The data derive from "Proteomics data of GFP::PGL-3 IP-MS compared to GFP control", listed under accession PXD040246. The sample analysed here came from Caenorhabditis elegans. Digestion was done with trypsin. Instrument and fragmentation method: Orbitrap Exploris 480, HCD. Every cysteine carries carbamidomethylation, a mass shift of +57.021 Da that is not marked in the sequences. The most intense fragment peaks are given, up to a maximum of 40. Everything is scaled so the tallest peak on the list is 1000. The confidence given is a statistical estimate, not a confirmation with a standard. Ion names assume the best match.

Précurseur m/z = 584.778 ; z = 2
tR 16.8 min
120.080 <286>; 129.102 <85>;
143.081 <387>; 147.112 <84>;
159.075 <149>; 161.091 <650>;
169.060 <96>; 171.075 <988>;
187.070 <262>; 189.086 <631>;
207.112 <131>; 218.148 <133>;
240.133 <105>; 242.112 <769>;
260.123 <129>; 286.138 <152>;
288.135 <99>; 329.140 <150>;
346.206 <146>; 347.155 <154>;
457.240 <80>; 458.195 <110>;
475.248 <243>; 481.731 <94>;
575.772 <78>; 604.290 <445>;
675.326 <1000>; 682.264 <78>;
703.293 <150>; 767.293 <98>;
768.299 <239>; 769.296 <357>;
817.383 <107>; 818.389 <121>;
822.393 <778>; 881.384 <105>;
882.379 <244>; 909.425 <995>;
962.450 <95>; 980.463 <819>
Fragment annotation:
147.112  y1
218.148  y2
346.206  y3
475.248  y4
604.290  y5
675.326  y6
822.393  y7
909.425  y8
980.463  y9
189.086  b2
260.123  b3
347.155  b4
129.102  y1-H2O
457.240  y4-H2O
962.450  y9-H2O
481.731  y9-H2O++
171.075  b2-H2O
242.112  b3-H2O
329.140  b4-H2O
161.091  a2
575.772  p-H2O++
159.075  AS internal
120.080  imm F
Putative peptide: STASFAEEQAK (99%)
Modifications: none; Monoisotopic mass: 1167.5408 Da; Cleavages seen: 9 of 10; Species: Caenorhabditis elegans